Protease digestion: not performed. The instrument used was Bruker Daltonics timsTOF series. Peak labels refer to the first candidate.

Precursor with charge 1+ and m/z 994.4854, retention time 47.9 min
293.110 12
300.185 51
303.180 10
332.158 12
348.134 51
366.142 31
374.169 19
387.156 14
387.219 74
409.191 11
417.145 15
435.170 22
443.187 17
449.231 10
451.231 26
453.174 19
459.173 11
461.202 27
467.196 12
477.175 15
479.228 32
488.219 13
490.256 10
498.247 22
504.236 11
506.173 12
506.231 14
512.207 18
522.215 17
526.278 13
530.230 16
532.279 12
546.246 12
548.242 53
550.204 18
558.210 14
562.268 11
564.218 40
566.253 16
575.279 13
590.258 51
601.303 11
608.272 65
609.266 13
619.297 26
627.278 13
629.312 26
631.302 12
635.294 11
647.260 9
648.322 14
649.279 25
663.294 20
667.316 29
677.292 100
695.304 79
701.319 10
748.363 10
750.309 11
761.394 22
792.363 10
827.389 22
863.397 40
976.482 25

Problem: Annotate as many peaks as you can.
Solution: y3 = 300.185, y4 = 387.219, b3 = 366.142, b4 = 479.228, b5 = 608.272, b6 = 695.304, b7 = 792.363, b8 = 863.397, y5-H2O = 498.247, b4-H2O = 461.202, b5-H2O = 590.258, b6-H2O = 677.292, a4 = 451.231, a6 = 667.316, precursor-H2O = 976.482, SML internal = 332.158, MLE internal = 374.169, b5 13C = 609.266

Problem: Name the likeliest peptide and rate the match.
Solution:
- FSMLESPAL - firm, 99%

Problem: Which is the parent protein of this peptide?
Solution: Nuclear pore complex protein Nup153 (NUP153, P49790), residues 138 to 146.

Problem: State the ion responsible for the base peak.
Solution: mz=677.292; ion=b6-H2O; description=the first 6 residues (FSMLES), charge 1+ after loss of water

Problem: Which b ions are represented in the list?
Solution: b3, b4, b5, b6, b7 and b8.

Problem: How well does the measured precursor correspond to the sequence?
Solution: Theory gives m/z 994.4914; the error is then -6.0 ppm.